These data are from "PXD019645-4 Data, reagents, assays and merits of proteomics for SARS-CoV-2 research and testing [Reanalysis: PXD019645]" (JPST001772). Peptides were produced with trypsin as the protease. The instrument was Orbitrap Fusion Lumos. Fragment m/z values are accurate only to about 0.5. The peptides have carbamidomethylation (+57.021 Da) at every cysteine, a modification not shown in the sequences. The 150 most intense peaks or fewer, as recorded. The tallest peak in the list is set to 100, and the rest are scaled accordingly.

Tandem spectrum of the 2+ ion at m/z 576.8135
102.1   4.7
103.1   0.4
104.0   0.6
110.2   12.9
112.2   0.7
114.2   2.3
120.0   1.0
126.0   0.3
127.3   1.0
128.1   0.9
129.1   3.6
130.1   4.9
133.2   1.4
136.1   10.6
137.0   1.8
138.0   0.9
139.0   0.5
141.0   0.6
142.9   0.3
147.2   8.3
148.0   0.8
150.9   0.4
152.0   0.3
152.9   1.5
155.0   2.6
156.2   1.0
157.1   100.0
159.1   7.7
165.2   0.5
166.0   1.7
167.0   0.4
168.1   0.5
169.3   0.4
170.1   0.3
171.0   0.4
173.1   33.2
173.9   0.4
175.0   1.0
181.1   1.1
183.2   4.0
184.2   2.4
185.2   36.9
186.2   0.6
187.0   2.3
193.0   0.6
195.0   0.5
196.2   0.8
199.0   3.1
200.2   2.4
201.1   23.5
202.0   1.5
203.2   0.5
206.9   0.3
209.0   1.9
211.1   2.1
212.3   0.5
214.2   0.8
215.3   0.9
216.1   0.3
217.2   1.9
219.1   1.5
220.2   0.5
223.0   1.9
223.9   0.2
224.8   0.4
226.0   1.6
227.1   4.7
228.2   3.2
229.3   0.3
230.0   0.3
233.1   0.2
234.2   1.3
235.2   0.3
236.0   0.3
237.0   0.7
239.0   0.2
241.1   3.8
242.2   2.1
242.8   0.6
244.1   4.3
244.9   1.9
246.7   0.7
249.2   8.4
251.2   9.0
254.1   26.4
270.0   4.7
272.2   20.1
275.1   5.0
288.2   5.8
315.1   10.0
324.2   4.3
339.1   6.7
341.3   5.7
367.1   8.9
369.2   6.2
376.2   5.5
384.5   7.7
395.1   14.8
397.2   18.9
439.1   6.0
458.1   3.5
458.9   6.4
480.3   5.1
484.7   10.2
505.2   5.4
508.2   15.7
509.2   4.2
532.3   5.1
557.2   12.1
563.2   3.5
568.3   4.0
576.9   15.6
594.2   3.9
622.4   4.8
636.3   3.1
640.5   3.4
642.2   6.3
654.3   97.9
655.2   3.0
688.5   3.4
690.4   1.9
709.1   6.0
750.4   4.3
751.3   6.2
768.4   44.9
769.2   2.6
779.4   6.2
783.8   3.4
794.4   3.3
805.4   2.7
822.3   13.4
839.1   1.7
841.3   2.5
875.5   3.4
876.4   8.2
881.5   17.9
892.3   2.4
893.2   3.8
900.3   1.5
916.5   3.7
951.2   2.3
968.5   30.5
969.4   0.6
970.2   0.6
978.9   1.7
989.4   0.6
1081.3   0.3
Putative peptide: AISLNPCHLK - secure, 99%
Chemical formula: C50H85N15O14S
Calculated mass: 1151.6121 Da
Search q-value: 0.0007
Precursor neutral mass: 1151.612 Da
What each peak is: y1 +K = 147.2; y3 +HL = 397.2; y4 +C = 557.2; y5 +P = 654.3; y6 +N = 768.4; y7 +L = 881.5; y8 +S = 968.5; y8++ = 484.7; b2 +AI = 185.2; b3 +S = 272.2; y1-H2O = 129.1; y1-NH3 = 130.1; y5-H2O = 636.3; y6-H2O = 750.4; y6-NH3 = 751.3; b3-H2O = 254.1; b4-H2O = 367.1; b8-NH3 = 876.4; a2 = 157.1; a3 = 244.1; immonium H = 110.2; y5 iso1 = 655.2; y6 iso1 = 769.2; y8 iso1 = 969.4